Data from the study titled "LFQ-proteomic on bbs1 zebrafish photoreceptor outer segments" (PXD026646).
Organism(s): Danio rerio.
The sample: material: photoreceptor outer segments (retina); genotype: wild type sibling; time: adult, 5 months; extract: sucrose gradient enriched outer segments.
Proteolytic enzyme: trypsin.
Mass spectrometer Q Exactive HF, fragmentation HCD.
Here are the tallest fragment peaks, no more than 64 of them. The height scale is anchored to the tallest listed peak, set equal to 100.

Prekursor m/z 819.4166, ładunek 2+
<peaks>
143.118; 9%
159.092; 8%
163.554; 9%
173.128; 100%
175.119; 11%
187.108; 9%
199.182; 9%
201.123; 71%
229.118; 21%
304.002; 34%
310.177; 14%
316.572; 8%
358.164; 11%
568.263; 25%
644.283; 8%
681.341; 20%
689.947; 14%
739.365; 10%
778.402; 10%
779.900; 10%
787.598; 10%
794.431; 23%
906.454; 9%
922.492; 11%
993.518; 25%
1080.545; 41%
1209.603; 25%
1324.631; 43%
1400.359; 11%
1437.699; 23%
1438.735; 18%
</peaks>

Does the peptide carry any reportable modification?
No, there is none to report.

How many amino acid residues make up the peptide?
The peptide is 14 residues long.

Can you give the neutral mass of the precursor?
Neutral mass = 2 × (m/z − 1.00728) = 1636.819 Da.

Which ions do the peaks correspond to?
310.177 [y2 +YK]; 568.263 [y4 +EE]; 681.341 [y5 +L]; 794.431 [y6 +L]; 922.492 [y7 +Q]; 993.518 [y8 +A]; 1080.545 [y9 +S]; 1209.603 [y10 +E]; 1324.631 [y11 +D]; 1437.699 [y12 +L]; 201.123 [b2 +SI]; 173.128 [a2]; 229.118 [internal LD]; 358.164 [internal LDE]

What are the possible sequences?
#1 SILDESAQLLEEYK (very strong)

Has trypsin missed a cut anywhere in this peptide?
Zero missed sites.

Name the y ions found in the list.
y2, y4, y5, y6, y7, y8, y9, y10, y11 and y12.